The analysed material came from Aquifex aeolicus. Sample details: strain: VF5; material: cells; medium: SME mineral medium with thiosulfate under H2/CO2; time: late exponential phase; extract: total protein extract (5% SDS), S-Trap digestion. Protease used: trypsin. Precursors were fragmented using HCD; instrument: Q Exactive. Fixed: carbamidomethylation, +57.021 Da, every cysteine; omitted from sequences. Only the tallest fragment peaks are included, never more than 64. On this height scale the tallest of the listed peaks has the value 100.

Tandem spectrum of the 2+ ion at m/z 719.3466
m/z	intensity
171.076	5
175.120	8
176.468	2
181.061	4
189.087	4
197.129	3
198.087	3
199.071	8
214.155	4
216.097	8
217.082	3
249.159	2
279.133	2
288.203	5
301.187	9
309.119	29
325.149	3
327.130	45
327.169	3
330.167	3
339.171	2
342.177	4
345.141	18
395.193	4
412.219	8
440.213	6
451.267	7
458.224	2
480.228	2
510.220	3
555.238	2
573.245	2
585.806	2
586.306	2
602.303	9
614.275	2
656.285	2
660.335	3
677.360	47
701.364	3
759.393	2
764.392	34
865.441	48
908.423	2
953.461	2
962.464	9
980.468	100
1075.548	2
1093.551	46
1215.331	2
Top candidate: ESQIDTSPEYLR (99%)
Modifications: none
Elemental formula: C61H96N16O24
Matched intensity: 80%
Cleavages seen: 9 of 11
Protein: Indole-3-glycerol phosphate synthase (trpC, O67657)
Residues: 12-23
Measured neutral mass: 1436.679 Da
Order not fixed by the main ion series: E1-S2, P8-E9
Peak assignments:
- 175.12: y1+
- 189.09: a2+
- 198.09: SQ-H2O internal
- 199.07: b2-H2O+
- 216.10: SQ internal
- 217.08: b2+
- 288.20: y2+
- 327.13: b3-H2O+
- 330.17: IDT internal
- 345.14: b3+
- 440.21: b4-H2O+
- 451.27: y3+
- 458.22: b4+
- 555.24: b5-H2O+
- 573.25: b5+
- 602.30: y10-H2O++
- 656.29: b6-H2O+
- 660.34: y5-NH3+
- 677.36: y5+
- 764.39: y6+
- 865.44: y7+
- 962.46: y8-H2O+
- 980.47: y8+
- 1075.55: y9-H2O+
- 1093.55: y9+